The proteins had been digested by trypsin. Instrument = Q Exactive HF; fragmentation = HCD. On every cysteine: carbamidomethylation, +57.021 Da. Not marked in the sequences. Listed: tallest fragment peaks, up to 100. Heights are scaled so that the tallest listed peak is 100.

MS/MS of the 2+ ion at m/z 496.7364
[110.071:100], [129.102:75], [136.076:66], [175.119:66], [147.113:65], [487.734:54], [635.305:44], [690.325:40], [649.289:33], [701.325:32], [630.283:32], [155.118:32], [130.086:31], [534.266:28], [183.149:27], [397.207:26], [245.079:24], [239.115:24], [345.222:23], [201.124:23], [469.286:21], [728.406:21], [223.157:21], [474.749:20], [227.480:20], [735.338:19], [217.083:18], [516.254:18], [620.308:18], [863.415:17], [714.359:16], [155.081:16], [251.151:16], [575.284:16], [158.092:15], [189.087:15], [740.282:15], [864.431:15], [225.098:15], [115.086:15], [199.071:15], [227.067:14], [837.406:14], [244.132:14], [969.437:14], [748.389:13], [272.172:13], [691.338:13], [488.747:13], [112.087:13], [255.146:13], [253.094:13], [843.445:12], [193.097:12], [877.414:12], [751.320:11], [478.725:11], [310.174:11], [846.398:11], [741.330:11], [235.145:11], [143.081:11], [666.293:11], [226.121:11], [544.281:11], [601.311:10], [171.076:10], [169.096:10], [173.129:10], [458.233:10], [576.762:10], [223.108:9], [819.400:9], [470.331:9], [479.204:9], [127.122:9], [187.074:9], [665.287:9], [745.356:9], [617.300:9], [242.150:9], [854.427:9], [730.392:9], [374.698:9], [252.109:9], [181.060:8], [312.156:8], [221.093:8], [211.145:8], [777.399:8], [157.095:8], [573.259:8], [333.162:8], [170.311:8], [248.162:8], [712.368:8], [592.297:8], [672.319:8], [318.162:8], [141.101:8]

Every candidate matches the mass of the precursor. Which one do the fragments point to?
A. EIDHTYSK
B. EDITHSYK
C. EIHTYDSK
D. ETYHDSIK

Candidate B. b and y ions with a match: 5 for A, 10 for B, 2 for C and 2 for D.

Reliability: near certain
Annotated peaks:
mz,ion
110.071,immonium H
129.102,y1-H2O
136.076,immonium Y
147.113,y1
487.734,parent-H2O++
635.305,y5
130.086,y1-NH3
534.266,y4
397.207,y3
245.079,b2
217.083,a2
516.254,y4-H2O
863.415,y7
227.067,b2-H2O
748.389,y6
310.174,y2
846.398,y7-NH3
665.287,b6-H2O
617.300,y5-H2O
730.392,y6-H2O
374.698,y6++
318.162,y5++